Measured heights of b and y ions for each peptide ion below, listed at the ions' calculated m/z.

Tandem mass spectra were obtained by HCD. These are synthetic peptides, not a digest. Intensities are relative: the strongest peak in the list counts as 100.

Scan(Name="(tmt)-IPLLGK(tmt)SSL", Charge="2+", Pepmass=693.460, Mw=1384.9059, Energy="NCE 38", ms2=[(343.254, 88, "b1+"), (417.268, 2, "y6++"), (440.307, 2, "b2+"), (522.337, 11, "y8++"), (540.881, 4, "b6++"), (553.391, 6, "b3+"), (584.397, 4, "b7++"), (627.913, 4, "b8++"), (663.424, 4, "y4+"), (666.475, 5, "b4+"), (720.445, 21, "y5+"), (723.497, 1, "b5+"), (833.529, 16, "y6+"), (946.613, 5, "y7+"), (1043.666, 100, "y8+")])

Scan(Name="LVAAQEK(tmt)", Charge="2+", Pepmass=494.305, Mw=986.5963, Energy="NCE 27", ms2=[(213.160, 74, "b2+"), (284.197, 58, "b3+"), (352.711, 18, "y4++"), (355.234, 17, "b4+"), (376.276, 62, "y1+"), (388.229, 28, "y5++"), (437.763, 12, "y6++"), (483.293, 5, "b5+"), (505.318, 90, "y2+"), (612.335, 4, "b6+"), (633.377, 75, "y3+"), (704.414, 54, "y4+"), (775.451, 100, "y5+")])

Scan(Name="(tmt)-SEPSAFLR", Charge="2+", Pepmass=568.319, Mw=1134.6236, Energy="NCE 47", ms2=[(175.119, 100, "y1+"), (288.203, 11, "y2+"), (317.202, 36, "b1+"), (435.271, 6, "y3+"), (446.245, 77, "b2+"), (506.309, 7, "y4+"), (543.298, 7, "b3+"), (593.341, 5, "y5+"), (630.330, 48, "b4+"), (690.393, 42, "y6+"), (701.367, 48, "b5+"), (819.436, 3, "y7+"), (848.435, 6, "b6+")])

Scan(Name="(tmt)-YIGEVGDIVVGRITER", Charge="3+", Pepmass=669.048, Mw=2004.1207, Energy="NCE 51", ms2=[(175.119, 89, "y1+"), (304.162, 9, "y2+"), (393.234, 100, "b1+"), (405.209, 11, "y3+"), (415.746, 3, "y7++"), (465.280, 2, "y8++"), (506.318, 39, "b2+"), (518.293, 14, "y4+"), (521.822, 9, "y9++"), (563.339, 50, "b3+"), (657.380, 6, "y12++"), (674.394, 9, "y5+"), (692.382, 95, "b4+"), (731.416, 1, "y6+"), (791.450, 9, "b5+"), (830.484, 2, "y7+"), (848.472, 7, "b6+"), (851.490, 1, "b14++"), (929.553, 1, "y8+"), (963.498, 44, "b7+"), (1042.637, 1, "y9+"), (1076.583, 2, "b8+"), (1157.664, 2, "y10+")])

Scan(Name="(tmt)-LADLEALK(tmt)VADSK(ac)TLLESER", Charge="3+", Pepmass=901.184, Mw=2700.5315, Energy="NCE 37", ms2=[(175.119, 43, "y1+"), (304.162, 4, "y2+"), (343.254, 39, "b1+"), (391.194, 36, "y3+"), (414.291, 19, "b2+"), (520.236, 9, "y4+"), (529.318, 75, "b3+"), (633.320, 10, "y5+"), (642.402, 15, "b4+"), (656.916, 64, "b8++"), (706.450, 43, "b9++"), (741.968, 25, "b10++"), (746.404, 8, "y6+"), (771.445, 33, "b5+"), (799.482, 100, "b11++"), (842.482, 23, "b6+"), (842.998, 9, "b12++"), (847.452, 10, "y7+"), (873.994, 14, "y13++"), (928.051, 12, "b13++"), (930.536, 6, "y14++"), (955.566, 14, "b7+"), (966.054, 20, "y15++"), (978.575, 21, "b14++"), (1017.557, 6, "y8+"), (1030.575, 5, "y16++"), (1035.117, 11, "b15++"), (1087.118, 31, "y17++"), (1091.659, 6, "b16++"), (1104.589, 68, "y9+"), (1144.631, 7, "y18++"), (1156.180, 7, "b17++"), (1180.150, 16, "y19++"), (1219.616, 12, "y10+"), (1264.217, 10, "b19++"), (1290.654, 24, "y11+"), (1389.722, 16, "y12+")])

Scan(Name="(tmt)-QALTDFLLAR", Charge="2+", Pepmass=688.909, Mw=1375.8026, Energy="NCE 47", ms2=[(175.119, 72, "y1+"), (246.156, 14, "y2+"), (358.229, 56, "b1+"), (359.240, 15, "y3+"), (429.266, 51, "b2+"), (472.324, 6, "y4+"), (542.350, 25, "b3+"), (619.393, 53, "y5+"), (643.398, 10, "b4+"), (734.420, 4, "y6+"), (758.425, 100, "b5+"), (835.467, 3, "y7+"), (905.493, 20, "b6+"), (948.551, 3, "y8+"), (1018.577, 3, "b7+"), (1019.588, 6, "y9+")])

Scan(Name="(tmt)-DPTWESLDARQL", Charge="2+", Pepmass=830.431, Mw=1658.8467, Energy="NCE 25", ms2=[(260.160, 2, "y2+"), (345.197, 72, "b1+"), (416.262, 2, "y3+"), (487.299, 100, "y4+"), (543.298, 3, "b3+"), (602.326, 3, "y5+"), (658.336, 3, "y11++"), (700.854, 16, "b10++"), (715.410, 1, "y6+"), (729.377, 4, "b4+"), (764.883, 8, "b11++"), (802.442, 9, "y7+"), (858.419, 9, "b5+"), (931.484, 2, "y8+"), (945.452, 2, "b6+"), (1058.536, 2, "b7+"), (1117.564, 1, "y9+"), (1173.562, 38, "b8+"), (1315.664, 22, "y11+")])

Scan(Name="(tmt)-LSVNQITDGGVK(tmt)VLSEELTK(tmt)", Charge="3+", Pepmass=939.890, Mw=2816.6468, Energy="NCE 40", ms2=[(343.254, 90, "b1+"), (376.276, 100, "y1+"), (430.286, 100, "b2+"), (477.323, 36, "y2+"), (529.355, 32, "b3+"), (590.407, 33, "y3+"), (643.398, 39, "b4+"), (719.450, 26, "y4+"), (752.971, 22, "y9++"), (771.456, 70, "b5+"), (835.996, 51, "b12++"), (848.493, 14, "y5+"), (859.527, 77, "y12++"), (884.540, 35, "b6+"), (885.530, 45, "b13++"), (935.525, 58, "y6+"), (942.072, 11, "b14++"), (967.564, 17, "y14++"), (985.588, 21, "b7+"), (1048.609, 53, "y7+"), (1100.615, 73, "b8+"), (1114.631, 21, "b17++"), (1147.677, 29, "y8+"), (1214.658, 23, "b10+"), (1238.207, 15, "y19++"), (1313.726, 14, "b11+")])

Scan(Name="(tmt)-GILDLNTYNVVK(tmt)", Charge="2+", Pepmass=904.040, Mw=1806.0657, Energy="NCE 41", ms2=[(287.192, 50, "b1+"), (376.276, 56, "y1+"), (400.276, 47, "b2+"), (475.344, 32, "y2+"), (513.360, 22, "b3+"), (574.413, 12, "y3+"), (628.387, 100, "b4+"), (688.456, 11, "y4+"), (741.471, 17, "b5+"), (851.519, 6, "y5+"), (855.514, 21, "b6+"), (952.567, 4, "y6+"), (956.561, 9, "b7+"), (1066.609, 3, "y7+"), (1119.625, 4, "b8+"), (1179.693, 3, "y8+"), (1233.668, 9, "b9+"), (1294.720, 1, "y9+"), (1332.736, 2, "b10+")])

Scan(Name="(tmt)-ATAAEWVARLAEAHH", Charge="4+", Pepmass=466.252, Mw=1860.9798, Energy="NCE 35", ms2=[(156.077, 7, "y1+"), (301.207, 11, "b1+"), (364.173, 4, "y3+"), (402.255, 37, "b2+"), (417.222, 5, "y7++"), (452.741, 24, "y8++"), (473.292, 100, "b3+"), (502.275, 39, "y9++"), (544.329, 70, "b4+"), (564.253, 1, "y5+"), (595.315, 23, "y10++"), (659.836, 6, "y11++"), (673.372, 45, "b5+"), (677.337, 2, "y6+"), (859.451, 3, "b6+"), (904.475, 2, "y8+")])

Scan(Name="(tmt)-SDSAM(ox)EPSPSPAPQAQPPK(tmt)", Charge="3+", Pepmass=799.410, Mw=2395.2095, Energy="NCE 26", ms2=[(237.168, 3, "y2++"), (285.694, 23, "y3++"), (376.276, 13, "y1+"), (432.229, 2, "b2+"), (473.328, 11, "y2+"), (497.798, 53, "y7++"), (519.261, 2, "b3+"), (570.381, 100, "y3+"), (581.843, 19, "y9++"), (590.298, 3, "b4+"), (673.885, 16, "y11++"), (698.440, 9, "y4+"), (737.334, 4, "b5+"), (765.927, 5, "y13++"), (769.477, 9, "y5+"), (866.376, 23, "b6+"), (897.536, 2, "y6+"), (994.588, 16, "y7+"), (1050.461, 20, "b8+"), (1162.678, 5, "y9+"), (1234.546, 17, "b10+"), (1402.636, 20, "b12+")])

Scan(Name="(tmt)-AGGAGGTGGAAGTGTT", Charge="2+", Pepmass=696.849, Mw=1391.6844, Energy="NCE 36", ms2=[(120.066, 12, "y1+"), (221.113, 18, "y2+"), (278.135, 4, "y3+"), (301.207, 15, "b1+"), (358.229, 8, "b2+"), (379.182, 4, "y4+"), (415.250, 11, "b3+"), (436.204, 5, "y5+"), (486.287, 27, "b4+"), (507.241, 4, "y6+"), (543.309, 19, "b5+"), (600.330, 27, "b6+"), (701.378, 29, "b7+"), (758.399, 22, "b8+"), (815.421, 79, "b9+"), (886.458, 100, "b10+"), (957.495, 56, "b11+"), (1014.517, 30, "b12+"), (1115.564, 10, "b13+"), (1172.586, 7, "b14+")])

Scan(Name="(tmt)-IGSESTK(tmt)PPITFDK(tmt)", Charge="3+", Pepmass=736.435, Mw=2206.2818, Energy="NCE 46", ms2=[(343.254, 32, "b1+"), (376.276, 100, "y1+"), (400.276, 19, "b2+"), (487.308, 21, "b3+"), (491.303, 23, "y2+"), (523.808, 3, "y7++"), (581.348, 19, "b7++"), (616.350, 38, "b4+"), (629.874, 3, "b8++"), (638.371, 22, "y3+"), (703.382, 28, "b5+"), (734.942, 2, "b10++"), (739.419, 34, "y4+"), (804.430, 19, "b6+"), (852.503, 6, "y5+"), (916.514, 2, "b13++"), (949.556, 20, "y6+"), (1046.608, 28, "y7+"), (1161.688, 2, "b7+")])